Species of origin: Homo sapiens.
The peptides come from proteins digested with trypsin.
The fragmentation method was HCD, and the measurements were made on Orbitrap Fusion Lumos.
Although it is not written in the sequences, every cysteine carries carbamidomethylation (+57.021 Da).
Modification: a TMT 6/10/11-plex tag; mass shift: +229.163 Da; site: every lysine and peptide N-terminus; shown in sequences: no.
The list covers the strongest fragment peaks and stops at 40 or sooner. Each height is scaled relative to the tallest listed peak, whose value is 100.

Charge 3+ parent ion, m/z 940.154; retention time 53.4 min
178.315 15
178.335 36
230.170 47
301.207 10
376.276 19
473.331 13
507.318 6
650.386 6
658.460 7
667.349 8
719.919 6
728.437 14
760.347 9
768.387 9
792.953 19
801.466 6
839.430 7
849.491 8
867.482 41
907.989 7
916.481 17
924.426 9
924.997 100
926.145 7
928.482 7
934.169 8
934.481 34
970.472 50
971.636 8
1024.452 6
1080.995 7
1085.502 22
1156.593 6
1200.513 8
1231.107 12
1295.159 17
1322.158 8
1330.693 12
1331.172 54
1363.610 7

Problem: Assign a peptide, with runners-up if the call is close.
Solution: AKLAEQAERYDDMATCMK, probability 0.99

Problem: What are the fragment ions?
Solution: 376.276 y1 +K, 507.318 y2 +M, 667.349 y3 +C, 768.387 y4 +T, 839.430 y5 +A, 970.472 y6 +M, 1085.502 y7 +D, 1200.513 y8 +D, 1363.610 y9 +Y, 760.347 y10++ +R, 924.426 y13++ +QAE, 1024.452 y15++ +AE, 1080.995 y16++ +L, 301.207 b1 +A, 658.460 b2 +K, 971.636 b5 +LAE, 650.386 b8++ +QAE, 728.437 b9++ +R, 867.482 b11++ +YD, 924.997 b12++ +D, 1156.593 b16++, 719.919 b9-NH3++, 801.466 b10-NH3++, 916.481 b12-NH3++, 934.169 prec-H2O+++, 934.481 prec-NH3+++, 230.170 tag ion

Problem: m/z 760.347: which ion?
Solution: The peak at m/z 760.347 belongs to y10++, i.e. the last 10 residues (RYDDMATCMK), charge 2+.

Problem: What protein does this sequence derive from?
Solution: 14-3-3 protein theta (YWHAQ, P27348), residues 10 to 27.